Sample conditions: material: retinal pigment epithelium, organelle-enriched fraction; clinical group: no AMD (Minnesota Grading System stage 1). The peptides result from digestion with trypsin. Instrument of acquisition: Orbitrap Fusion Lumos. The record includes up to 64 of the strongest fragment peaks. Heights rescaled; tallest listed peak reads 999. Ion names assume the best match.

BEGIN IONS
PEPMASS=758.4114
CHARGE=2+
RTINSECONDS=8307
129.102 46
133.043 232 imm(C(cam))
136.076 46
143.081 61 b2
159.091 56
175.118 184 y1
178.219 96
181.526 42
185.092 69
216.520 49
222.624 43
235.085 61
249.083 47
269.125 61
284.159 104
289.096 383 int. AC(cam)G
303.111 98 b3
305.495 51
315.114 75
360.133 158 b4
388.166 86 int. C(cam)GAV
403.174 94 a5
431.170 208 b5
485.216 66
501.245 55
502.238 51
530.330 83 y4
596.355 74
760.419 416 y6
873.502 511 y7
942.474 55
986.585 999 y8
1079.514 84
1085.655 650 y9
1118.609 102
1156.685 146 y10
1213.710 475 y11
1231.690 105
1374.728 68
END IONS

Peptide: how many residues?
A total of 14 residues.

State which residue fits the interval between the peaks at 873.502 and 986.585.
Subtraction gives 113.083, which matches the residue mass of leucine or isoleucine (L/I) (113.084).

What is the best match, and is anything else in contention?
AAC(cam)GAVLLTELLER
How sure: almost certain
Other possibilities: none found

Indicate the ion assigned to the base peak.
The ion observed at m/z 986.585 is y8. It represents the last 8 residues (LLTELLER), charge 1+.